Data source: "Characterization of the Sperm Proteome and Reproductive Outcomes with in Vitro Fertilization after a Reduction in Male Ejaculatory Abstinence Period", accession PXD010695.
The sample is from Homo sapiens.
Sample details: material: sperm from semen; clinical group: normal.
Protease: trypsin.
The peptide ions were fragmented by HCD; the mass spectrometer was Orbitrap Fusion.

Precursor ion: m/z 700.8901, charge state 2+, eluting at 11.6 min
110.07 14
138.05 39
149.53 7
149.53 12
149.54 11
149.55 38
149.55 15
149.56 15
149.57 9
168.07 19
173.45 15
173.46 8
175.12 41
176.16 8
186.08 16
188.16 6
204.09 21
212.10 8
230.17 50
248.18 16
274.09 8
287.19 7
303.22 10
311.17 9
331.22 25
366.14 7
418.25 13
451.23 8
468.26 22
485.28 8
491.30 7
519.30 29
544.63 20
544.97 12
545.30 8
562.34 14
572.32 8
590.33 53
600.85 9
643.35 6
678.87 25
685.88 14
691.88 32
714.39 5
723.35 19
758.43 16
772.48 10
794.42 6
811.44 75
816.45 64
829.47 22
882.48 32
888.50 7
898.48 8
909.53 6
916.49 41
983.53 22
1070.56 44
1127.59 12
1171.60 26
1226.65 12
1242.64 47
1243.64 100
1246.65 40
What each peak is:
175.12  y1
485.28  y4
572.32  y5
643.35  y6
714.39  y7
811.44  y8
882.48  y9
983.53  y10
1070.56  y11
331.22  b1
418.25  b2
519.30  b3
590.33  b4
758.43  b6
829.47  b7
916.49  b8
1127.59  b10
468.26  y4-NH3
794.42  y8-NH3
898.48  b8-H2O
303.22  a1
491.30  a3
562.34  a4
888.50  a8
691.88  prec-H2O++
212.10  internal-PN
311.17  internal-PNV
230.17  intact tag
Top hit: [TMT6plex]-TSTAPAASPNVR [almost certain, 99%]
Molecular formula: C56[13C]4H102N17[15N]O20 | Precursor error: +2.4 ppm | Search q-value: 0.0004 | Protein's organism: Homo sapiens | Measured neutral mass: 1399.766 Da